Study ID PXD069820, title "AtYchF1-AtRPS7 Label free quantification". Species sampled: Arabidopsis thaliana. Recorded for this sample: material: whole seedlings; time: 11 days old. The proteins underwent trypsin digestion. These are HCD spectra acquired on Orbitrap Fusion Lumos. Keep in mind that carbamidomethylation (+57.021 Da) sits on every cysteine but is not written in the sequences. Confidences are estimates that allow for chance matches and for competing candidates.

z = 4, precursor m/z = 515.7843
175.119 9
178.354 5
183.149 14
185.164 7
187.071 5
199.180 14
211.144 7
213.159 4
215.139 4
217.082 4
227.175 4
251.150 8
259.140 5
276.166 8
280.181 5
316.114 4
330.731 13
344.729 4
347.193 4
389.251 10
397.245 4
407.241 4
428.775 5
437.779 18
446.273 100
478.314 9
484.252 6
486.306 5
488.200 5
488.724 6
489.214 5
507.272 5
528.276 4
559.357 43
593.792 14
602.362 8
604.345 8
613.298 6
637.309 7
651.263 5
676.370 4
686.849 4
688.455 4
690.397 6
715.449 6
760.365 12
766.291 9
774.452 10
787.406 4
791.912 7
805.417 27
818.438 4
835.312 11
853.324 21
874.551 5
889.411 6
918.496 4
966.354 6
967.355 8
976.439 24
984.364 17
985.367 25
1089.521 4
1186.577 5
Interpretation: VKLHPIVSPISEFEHAEK (0.99)
PTMs: none
Intensity explained: 26%
Order taken from the database: V1-H4, P5-I6, A16-K18
Explained peaks: b2-NH3 (211.144), b6(2+) (344.729), y3 (347.193), PIVS internal (397.245), b8-H2O(2+) (428.775), b8(2+) (437.779), b4 (478.314), y4 (484.252), b9(2+) (486.306), y8(2+) (488.724), y14(3+) (528.276), y10(2+) (593.792), y5 (613.298), y11(2+) (637.309), y12(2+) (686.849), b6 (688.455), y6 (760.365), y14(2+) (791.912), b8 (874.551), y7 (889.411), y8 (976.439), y9 (1089.521), y10 (1186.577)
Looks chimeric with: KDEDYDSMLGITR, charge 3, m/z 514.91; its peaks: y1 (175.119), y2 (276.166), y3 (389.251), y4 (446.273), b4 (488.200), y5 (559.357), b5 (651.263), y6 (690.397), b6 (766.291), b7 (853.324), b8 (984.364)